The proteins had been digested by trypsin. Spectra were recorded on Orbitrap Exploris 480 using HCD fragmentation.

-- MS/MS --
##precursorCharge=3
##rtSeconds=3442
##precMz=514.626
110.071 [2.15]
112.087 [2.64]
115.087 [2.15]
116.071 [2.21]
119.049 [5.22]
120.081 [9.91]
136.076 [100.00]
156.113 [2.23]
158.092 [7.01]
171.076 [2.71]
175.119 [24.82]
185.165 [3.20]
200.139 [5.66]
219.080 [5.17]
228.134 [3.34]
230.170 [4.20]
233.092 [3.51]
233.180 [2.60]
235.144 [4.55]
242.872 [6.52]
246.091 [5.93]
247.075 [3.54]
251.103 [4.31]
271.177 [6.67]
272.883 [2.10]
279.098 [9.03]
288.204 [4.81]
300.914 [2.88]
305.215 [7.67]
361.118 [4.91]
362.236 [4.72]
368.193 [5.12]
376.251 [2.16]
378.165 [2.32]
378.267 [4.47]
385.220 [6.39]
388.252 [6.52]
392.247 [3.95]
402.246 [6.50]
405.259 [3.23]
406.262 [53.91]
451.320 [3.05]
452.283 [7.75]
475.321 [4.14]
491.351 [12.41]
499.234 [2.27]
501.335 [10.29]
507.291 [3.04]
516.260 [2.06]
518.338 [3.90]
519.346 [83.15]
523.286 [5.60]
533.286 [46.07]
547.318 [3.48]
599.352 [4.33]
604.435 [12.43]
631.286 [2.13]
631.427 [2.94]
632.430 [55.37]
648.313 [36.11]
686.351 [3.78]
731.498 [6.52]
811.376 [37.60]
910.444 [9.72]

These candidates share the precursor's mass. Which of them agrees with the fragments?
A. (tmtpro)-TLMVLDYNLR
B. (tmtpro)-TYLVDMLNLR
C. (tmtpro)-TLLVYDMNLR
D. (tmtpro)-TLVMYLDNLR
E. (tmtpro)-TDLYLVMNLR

It's C: (tmtpro)-TLLVYDMNLR. Looking at matched b and y ions, we get 5 for A, 4 for B, 11 for C, 5 for D and 5 for E.

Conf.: almost certain, 99%
Labelled peaks:
112.09 → imm R-NH3
136.08 → imm Y
158.09 → y1-NH3
175.12 → y1
200.14 → int NL-CO
219.08 → int DM-CO
228.13 → int NL
246.09 → int MN
247.08 → int DM
251.10 → int YD-CO
271.18 → y2-NH3
279.10 → int YD
288.20 → y2
305.22 → intact tag
361.12 → int DMN
378.17 → int VYD
378.27 → a1
385.22 → y3-NH3
402.25 → y3
406.26 → b1
491.35 → a2
501.34 → b2-H2O
516.26 → y4-NH3
519.35 → b2
533.29 → y4
604.44 → a3
631.29 → y5-NH3
632.43 → b3
648.31 → y5
731.50 → b4
811.38 → y6
910.44 → y7